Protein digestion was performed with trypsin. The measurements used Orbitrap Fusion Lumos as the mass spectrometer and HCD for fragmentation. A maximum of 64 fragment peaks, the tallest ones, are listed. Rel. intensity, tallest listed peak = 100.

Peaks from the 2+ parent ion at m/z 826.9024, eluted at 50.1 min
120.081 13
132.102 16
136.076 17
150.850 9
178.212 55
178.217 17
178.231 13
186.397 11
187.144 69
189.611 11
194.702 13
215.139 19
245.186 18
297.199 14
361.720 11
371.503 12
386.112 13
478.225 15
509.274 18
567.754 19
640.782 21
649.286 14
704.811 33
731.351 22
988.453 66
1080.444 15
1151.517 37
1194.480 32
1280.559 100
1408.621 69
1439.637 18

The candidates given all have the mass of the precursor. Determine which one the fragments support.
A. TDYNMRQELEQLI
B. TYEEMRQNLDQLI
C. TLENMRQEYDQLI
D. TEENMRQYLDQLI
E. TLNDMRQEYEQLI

Candidate E: TLNDMRQEYEQLI.

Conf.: firm, 99%
Assigned peaks:
b10	1280.56
a2	187.14
b11	1408.62
b8	988.45
b9	1151.52
b11²⁺	704.81
b6	731.35
b10²⁺	640.78
b2	215.14
b9-NH3²⁺	567.75
y2	245.19
Y immonium	136.08
y1	132.10